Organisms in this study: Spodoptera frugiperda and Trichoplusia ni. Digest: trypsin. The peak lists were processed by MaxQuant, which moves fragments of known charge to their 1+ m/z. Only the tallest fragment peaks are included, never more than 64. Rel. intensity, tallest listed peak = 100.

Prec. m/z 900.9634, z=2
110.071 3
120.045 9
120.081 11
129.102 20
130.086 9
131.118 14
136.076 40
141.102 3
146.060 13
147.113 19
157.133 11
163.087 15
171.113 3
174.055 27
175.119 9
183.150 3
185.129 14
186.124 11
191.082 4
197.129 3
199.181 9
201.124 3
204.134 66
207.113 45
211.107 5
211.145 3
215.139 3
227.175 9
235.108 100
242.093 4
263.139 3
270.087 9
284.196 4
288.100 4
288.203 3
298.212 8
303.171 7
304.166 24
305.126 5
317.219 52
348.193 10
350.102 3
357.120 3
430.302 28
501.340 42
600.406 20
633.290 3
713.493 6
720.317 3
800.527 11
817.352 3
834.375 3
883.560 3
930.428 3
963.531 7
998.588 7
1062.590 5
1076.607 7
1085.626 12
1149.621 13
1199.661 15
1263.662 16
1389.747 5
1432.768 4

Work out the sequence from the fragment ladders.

Neutral precursor mass: 1799.912 Da, from m/z 900.9634 at charge 2+.

For the y series, read from the C-terminus and start from water plus a proton (19.018):
y1 147.113: +128.095 = K
y2 204.134: +57.021 = G
y3 317.219: +113.085 = L/I
y4 430.302: +113.083 = L/I
y5 501.340: +71.038 = A
y6 600.406: +99.066 = V
y7 713.493: +113.087 = L/I
y8 800.527: +87.034 = S
y10 1062.590: +262.063 = a gap, perhaps D + M(+15.99), or M + M
y11 1149.621: +87.031 = S
y12 1263.662: +114.041 = N
What is left from the last y ion to MH+: 537.26 = an open gap

b series, read from the N-terminus, starting from a proton (1.007):
b2 235.108: +234.101 = a gap, perhaps A + Y, or F + S, or H + P
b3 348.193: +113.085 = L/I

Given the precursor mass, the b ion at 348.193 and the y ion at 1263.662 break bonds that are 190.07 apart: W(+3.99)

These steps get as far as [234.101 Da]LW(+3.99)NS[262.063 Da]SLVALLGK, leaving the gaps open. Each L may be isoleucine.

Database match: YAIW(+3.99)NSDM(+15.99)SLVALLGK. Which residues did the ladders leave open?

234.101: YA, 234.100 by calculation
262.063: DM(+15.99), 262.062 by calculation
Total: 1799.913 Da calculated, 1799.912 Da from the precursor.

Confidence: probable
Peak identities:
  147.113 y1 +K
  204.134 y2 +G
  317.219 y3 +L
  430.302 y4 +L
  501.340 y5 +A
  600.406 y6 +V
  713.493 y7 +L
  800.527 y8 +S
  1062.590 y10 +DM(+15.99)
  1149.621 y11 +S
  1263.662 y12 +N
  235.108 b2 +YA
  348.193 b3 +I
  129.102 y1-H2O
  130.086 y1-NH3
  186.124 y2-H2O
  883.560 y9-CH4SO
  998.588 y10-CH4SO
  1085.626 y11-CH4SO
  1199.661 y12-CH4SO
  1389.747 y13-CH4SO
  207.113 a2
  157.133 int AI-CO
  171.113 int VA
  185.129 int AI
  199.181 int LL-CO
  201.124 int SL
  227.175 int LL
  284.196 int LVA
  298.212 int ALL
  304.166 int IW(+3.99)
  305.126 int W(+3.99)N
  350.102 int SDM(+15.99)
  136.076 imm Y